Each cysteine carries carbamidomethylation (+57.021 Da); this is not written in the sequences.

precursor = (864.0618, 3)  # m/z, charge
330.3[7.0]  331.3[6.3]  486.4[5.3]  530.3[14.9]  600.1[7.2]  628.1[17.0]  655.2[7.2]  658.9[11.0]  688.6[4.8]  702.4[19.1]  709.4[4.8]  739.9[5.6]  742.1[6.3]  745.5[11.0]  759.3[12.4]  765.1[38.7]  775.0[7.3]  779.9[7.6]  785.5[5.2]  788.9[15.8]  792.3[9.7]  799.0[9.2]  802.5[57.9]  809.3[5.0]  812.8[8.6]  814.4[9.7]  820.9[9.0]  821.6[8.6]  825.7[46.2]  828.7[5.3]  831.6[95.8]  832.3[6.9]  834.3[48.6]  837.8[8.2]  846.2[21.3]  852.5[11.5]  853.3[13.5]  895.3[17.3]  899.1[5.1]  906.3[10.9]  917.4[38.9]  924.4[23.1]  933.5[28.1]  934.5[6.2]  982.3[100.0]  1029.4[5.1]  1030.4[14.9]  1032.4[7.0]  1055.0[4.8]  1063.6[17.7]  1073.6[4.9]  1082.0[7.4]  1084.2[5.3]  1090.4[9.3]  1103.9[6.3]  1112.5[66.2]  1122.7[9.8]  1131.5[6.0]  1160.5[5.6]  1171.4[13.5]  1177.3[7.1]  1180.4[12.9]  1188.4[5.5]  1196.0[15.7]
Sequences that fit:
  SLS[Phospho]PYPKAPS[Phospho]PEFLNGNNSVVGR [fairly high, 90%]
  S[Phospho]LSPYPKAPS[Phospho]PEFLNGNNSVVGR [very low, 10%]
The peaks do not settle the modification site.
Chemical formula: C108H170N30O40P2
Monoisotopic mass: 2589.1666 Da
Matched intensity: 61%
From protein: Synaptonemal complex protein 2 (Sycp2, Q9CUU3)
Protein's organism: Mus musculus
Order taken from the database: S1-L2, P9-S10, P11-F13, N17-V21, G22-R23
Assignments, taking the likeliest candidate: [(745.5, "y7"), (802.5, "y8"), (1029.4, "y10"), (834.3, "y15++"), (933.5, "y17++"), (982.3, "y18++"), (1063.6, "y19++"), (1112.5, "y20++"), (1196.0, "y21++"), (628.1, "b5"), (853.3, "b7"), (924.4, "b8"), (1188.4, "b10"), (837.8, "b14++"), (895.3, "b15++"), (1180.4, "b21++"), (530.3, "b5-H3PO4"), (906.3, "b8-H2O"), (1090.4, "b10-H3PO4"), (658.9, "b12-H3PO4++"), (788.9, "b14-H3PO4++"), (846.2, "b15-H3PO4++"), (1032.4, "b19-H3PO4++"), (1131.5, "b21-H3PO4++"), (831.6, "precursor-H3PO4+++")]

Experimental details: The sample analysed here came from Mus musculus. Sample details: run type: fraction series; material: testis; extract: phosphopeptides, SCX-IMAC enrichment; fraction: 4. Digested with trypsin. Spectra were recorded on LTQ Orbitrap using CID fragmentation. Fragment masses are of low resolution, good to about 0.5 m/z.